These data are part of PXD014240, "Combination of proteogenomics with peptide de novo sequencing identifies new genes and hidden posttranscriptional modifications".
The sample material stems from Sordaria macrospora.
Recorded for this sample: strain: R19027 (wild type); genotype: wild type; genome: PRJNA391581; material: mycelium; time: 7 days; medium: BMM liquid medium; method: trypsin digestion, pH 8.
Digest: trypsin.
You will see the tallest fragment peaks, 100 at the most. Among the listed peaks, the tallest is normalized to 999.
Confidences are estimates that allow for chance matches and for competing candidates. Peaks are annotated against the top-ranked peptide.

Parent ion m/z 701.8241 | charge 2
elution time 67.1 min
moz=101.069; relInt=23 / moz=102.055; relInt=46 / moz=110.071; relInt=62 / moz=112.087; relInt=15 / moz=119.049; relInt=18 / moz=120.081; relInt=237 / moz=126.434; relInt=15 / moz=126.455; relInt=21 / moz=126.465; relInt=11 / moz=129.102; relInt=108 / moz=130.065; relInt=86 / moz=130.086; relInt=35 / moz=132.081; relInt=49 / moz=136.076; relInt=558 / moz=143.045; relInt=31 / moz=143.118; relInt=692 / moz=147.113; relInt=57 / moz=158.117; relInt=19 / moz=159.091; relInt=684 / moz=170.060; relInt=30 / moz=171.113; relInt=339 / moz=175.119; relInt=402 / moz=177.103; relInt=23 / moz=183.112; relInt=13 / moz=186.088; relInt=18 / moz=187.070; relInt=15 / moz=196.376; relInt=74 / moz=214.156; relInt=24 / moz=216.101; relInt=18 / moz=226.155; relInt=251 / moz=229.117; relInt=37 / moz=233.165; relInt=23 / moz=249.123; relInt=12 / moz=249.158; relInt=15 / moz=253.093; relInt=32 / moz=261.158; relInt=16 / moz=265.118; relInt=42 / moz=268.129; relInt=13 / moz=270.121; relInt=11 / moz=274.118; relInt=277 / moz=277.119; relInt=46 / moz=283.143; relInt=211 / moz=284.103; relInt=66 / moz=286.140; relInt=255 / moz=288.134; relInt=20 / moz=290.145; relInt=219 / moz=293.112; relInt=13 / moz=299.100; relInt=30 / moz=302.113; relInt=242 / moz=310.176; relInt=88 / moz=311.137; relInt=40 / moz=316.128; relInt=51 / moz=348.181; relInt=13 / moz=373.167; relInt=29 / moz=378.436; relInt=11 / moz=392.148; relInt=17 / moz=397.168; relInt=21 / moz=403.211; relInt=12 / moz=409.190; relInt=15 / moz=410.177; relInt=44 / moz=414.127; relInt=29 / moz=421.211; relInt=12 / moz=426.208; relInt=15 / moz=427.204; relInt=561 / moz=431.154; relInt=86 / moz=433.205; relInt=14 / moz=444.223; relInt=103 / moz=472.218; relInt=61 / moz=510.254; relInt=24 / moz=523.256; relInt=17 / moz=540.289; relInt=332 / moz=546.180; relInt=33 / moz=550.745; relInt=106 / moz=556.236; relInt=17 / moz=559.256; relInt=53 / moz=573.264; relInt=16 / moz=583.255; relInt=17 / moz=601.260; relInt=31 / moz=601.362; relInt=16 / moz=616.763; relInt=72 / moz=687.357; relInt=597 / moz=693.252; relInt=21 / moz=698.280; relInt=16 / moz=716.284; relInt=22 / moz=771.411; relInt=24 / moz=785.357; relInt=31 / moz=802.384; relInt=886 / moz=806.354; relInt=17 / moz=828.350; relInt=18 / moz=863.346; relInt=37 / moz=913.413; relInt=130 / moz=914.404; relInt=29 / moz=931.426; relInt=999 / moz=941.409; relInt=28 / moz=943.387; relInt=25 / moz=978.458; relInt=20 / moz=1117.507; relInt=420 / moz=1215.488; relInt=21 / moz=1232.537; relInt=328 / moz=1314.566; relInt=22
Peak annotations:
175.12  y1
290.15  y2
427.20  y3
540.29  y4
687.36  y5
802.38  y6
931.43  y7
1117.51  y8
559.26  y8^2
1232.54  y9
171.11  b2
286.14  b3
472.22  b4
601.26  b5
716.28  b6
409.19  y3-H2O
410.18  y3-NH3
523.26  y4-NH3
785.36  y6-NH3
913.41  y7-H2O
914.40  y7-NH3
550.75  y8-NH3^2
268.13  b3-H2O
583.26  b5-H2O
698.28  b6-H2O
143.12  a2
444.22  a4
573.26  a5
229.12  int LD
233.17  int FI-CO
253.09  int HD
261.16  int FI
274.12  int DW-CO
288.13  int WE-CO
302.11  int DW
316.13  int WE
392.15  int EDF
431.15  int DWE
546.18  int DWED
102.06  imm. E
110.07  imm. H
112.09  imm. R-NH3
120.08  imm. F
159.09  imm. W
Proposed peptide: GLDWEDFIHDR [near certain]
Modified residues: none | Chemical formula: C63H87N17O20 | Monoisotopic mass: 1401.6313 Da | Share of listed intensity explained: 77% | Cleavages seen: 9 of 10 | Source protein: ATP-dependent RNA helicase DHH1 (SMACR_06365, A0A8S8ZH69) | Protein positions: 44-54 | Organism: Sordaria macrospora | Order not fixed by the main ion series: G1-L2